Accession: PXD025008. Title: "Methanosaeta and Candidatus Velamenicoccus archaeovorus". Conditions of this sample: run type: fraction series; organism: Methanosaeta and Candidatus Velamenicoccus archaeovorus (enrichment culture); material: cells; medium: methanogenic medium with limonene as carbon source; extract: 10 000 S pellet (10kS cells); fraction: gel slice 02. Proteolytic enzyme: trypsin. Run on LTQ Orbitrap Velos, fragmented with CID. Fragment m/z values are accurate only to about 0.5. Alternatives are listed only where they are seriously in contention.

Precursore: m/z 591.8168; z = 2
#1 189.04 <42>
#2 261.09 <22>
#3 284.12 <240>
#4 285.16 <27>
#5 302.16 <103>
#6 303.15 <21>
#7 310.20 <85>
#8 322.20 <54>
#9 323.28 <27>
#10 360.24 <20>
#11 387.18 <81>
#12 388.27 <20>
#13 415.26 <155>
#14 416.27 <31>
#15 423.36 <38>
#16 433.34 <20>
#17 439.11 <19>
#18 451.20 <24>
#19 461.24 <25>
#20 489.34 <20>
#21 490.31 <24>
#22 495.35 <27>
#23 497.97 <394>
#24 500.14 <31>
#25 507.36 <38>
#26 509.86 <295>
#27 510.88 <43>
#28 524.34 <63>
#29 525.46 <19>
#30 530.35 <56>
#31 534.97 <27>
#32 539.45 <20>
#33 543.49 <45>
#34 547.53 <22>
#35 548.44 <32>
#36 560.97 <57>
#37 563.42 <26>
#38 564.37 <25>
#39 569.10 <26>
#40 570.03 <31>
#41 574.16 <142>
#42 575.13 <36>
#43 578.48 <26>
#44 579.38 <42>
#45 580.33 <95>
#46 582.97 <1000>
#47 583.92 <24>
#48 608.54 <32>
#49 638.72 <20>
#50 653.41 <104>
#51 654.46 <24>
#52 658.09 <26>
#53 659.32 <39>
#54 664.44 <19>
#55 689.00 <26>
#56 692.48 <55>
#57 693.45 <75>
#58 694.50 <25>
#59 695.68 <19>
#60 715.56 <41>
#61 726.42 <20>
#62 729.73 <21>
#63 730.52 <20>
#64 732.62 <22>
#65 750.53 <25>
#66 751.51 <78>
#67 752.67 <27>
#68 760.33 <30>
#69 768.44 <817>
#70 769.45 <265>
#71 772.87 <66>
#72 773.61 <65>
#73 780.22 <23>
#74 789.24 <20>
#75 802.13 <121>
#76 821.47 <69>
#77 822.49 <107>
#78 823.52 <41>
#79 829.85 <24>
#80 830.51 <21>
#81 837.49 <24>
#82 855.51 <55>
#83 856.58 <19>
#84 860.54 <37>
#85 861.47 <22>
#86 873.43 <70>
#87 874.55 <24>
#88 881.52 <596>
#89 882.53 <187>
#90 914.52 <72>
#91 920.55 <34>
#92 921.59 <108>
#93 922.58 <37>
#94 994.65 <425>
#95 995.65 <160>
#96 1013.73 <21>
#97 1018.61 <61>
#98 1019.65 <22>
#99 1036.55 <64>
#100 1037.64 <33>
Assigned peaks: 310.20: y2; 423.36: y3; 524.34: y4; 653.41: y5; 768.44: y6; 881.52: y7; 994.65: y8; 497.97: y8(2+); 189.04: b2; 302.16: b3; 415.26: b4; 530.35: b5; 659.32: b6; 760.33: b7; 873.43: b8; 1036.55: b9; 507.36: y4-17; 284.12: b3-18; 855.51: b8-18; 1018.61: b9-18; 387.18: a4; 582.97: p-18(2+); 416.27: b4 iso1; 525.46: y4 iso1; 654.46: y5 iso1; 769.45: y6 iso1; 856.58: b8-18 iso1; 874.55: b8 iso1; 882.53: y7 iso1; 995.65: y8 iso1; 1019.65: b9-18 iso1; 1037.64: b9 iso1
Likeliest peptide: STLIDETLYK
Certainty: almost certain
Close rivals: none found
Mods: none | Molecular formula: C53H87N11O19 | Theoretical neutral mass: 1181.6180 Da | Explained intensity: 65% | Measured neutral mass: 1181.619 Da | Order taken from the database: S1-T2